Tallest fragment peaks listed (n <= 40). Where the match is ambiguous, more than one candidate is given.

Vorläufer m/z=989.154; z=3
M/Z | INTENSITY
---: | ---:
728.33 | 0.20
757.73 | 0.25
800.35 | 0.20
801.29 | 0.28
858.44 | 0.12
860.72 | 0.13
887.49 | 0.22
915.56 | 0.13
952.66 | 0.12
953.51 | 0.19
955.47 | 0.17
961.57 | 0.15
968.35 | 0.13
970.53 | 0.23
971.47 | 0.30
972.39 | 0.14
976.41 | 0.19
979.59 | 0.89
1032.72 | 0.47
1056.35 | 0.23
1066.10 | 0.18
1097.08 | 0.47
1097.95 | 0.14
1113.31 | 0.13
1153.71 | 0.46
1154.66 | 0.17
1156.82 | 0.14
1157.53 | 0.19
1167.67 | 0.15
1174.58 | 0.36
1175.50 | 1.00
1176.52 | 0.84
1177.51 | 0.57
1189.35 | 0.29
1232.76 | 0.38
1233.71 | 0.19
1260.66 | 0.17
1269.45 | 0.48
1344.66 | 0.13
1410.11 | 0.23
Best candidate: SKIVEFLQSMNEISAMTGDGVNDAPALK
Reliability: 0.90
PTMs: none
Elemental formula: C127H209N33O44S2
From protein: Calcium-transporting ATPase (BEMITA_LOCUS8786, A0A9P0AED8)
Residues: 688-715
Species: Bemisia tabaci
Measured neutral mass: 2964.440 Da
Peak labels: y7 at 728.33 | y11 at 1056.35 | y12 at 1157.53 | b17^2 at 955.47 | b27^2 at 1410.11 | y21-H2O^2 at 1066.10 | b7-NH3 at 800.35 | b22-H2O^2 at 1167.67 | b26-H2O^2 at 1344.66 | b9 or b19-H2O^2 at 1032.72 | y24^2 or b24^2 at 1269.45

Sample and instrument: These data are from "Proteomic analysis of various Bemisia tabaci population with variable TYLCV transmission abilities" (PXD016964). Derived from Bemisia tabaci. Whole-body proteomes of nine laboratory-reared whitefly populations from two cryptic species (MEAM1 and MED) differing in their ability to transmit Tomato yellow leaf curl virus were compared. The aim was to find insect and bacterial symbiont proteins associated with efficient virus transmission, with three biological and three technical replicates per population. Recorded for this sample: material: whole adult insects; medium: cotton seedlings. Protease: trypsin. Acquired on LTQ Orbitrap Velos. Fragment tolerance: 0.5 m/z.